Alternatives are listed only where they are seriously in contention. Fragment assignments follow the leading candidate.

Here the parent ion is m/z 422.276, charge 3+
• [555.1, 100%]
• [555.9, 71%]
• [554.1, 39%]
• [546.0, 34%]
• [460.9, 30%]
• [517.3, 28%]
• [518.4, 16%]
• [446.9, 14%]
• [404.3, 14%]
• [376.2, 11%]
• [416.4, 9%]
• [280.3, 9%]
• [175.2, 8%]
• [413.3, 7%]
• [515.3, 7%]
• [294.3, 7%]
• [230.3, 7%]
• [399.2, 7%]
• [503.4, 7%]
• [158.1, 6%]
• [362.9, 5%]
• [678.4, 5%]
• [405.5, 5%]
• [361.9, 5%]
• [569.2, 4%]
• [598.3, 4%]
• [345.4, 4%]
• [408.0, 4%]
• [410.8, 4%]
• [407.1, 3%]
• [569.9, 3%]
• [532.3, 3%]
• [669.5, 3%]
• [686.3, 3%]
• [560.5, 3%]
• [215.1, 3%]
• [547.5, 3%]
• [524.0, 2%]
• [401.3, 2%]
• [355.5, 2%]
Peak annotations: 175.2 (y1), 215.1 (y2-NH3), 376.2 (b2++), 404.3 (b3++), 416.4 (prec-H2O+++), 460.9 (b4++), 515.3 (y5), 517.3 (b5++), 546.0 (b6++), 678.4 (y6)
Leading candidate: [+229.1629]-K[+229.1629]YGIIGR
Probability: 99%
Mods: a TMT 6/10/11-plex tag on the N-terminus and a TMT 6/10/11-plex tag on K1 | Chemical formula: C53[13C]8H103N13[15N]2O13 | Monoisotopic mass: 1263.8069 Da | Explained intensity: 30% | Cleavages seen: 6 of 6 | Protein: ABC transporter F family member 3 (PAPYR_3759, A0ABQ8UMK5) | Location: 227-233 | Protein's organism: Paratrimastix pyriformis | Measured neutral mass: 1263.806 Da

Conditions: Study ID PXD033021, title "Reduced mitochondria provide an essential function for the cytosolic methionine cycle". Species sampled: Paratrimastix pyriformis. Sample conditions: material: cells; tmt channels: differential centrifugation subcellular fractions (LOPIT). The digesting enzyme was trypsin. Spectra from Orbitrap Fusion, fragmentation method CID. Fragment m/z values are accurate only to about 0.5.